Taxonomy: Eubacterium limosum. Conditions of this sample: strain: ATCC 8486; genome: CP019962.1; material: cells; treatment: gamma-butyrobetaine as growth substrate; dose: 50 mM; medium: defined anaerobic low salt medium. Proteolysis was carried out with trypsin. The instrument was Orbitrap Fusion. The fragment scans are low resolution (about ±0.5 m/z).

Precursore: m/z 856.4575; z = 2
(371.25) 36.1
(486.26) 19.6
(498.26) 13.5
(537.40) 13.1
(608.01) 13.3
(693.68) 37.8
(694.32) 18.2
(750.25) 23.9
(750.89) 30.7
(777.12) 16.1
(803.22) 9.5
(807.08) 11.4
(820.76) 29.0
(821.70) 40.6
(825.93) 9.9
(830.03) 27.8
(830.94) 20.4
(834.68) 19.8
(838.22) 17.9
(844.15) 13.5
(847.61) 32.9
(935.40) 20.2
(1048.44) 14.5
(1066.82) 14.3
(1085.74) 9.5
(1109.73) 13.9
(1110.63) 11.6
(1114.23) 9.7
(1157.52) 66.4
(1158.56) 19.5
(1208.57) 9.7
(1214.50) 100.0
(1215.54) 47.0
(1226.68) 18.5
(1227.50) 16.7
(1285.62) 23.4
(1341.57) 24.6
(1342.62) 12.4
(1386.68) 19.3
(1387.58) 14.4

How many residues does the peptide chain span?
It has 16 residues.

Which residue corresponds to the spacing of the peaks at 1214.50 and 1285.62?
Peak-to-peak difference 71.12; matches alanine (A), residue mass 71.04.

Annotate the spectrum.
371.25 [y3 +PVR] | 486.26 [y4 +D] | 1157.52 [y10] | 1214.50 [y11 +G] | 608.01 [y11^2] | 1285.62 [y12 +A] | 1386.68 [y13 +T] | 693.68 [y13^2] | 807.08 [y15^2 +LI] | 498.26 [b5] | 1226.68 [b12] | 1341.57 [b13 +D] | 537.40 [b6-H2O] | 1208.57 [b12-H2O] | 847.61 [precursor-H2O^2] | 1158.56 [y10 iso1] | 1215.54 [y11 iso1] | 1227.50 [b12 iso1] | 1342.62 [b13 iso1] | 1387.58 [y13 iso1]

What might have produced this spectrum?
VLITAGPTC(+57.02)EAIDPVR (almost certain)

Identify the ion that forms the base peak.
m/z 1214.50 is labelled y11, which refers to the last 11 residues (GPTCEAIDPVR), charge 1+.

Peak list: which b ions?
b5, b12 and b13.

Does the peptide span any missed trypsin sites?
No.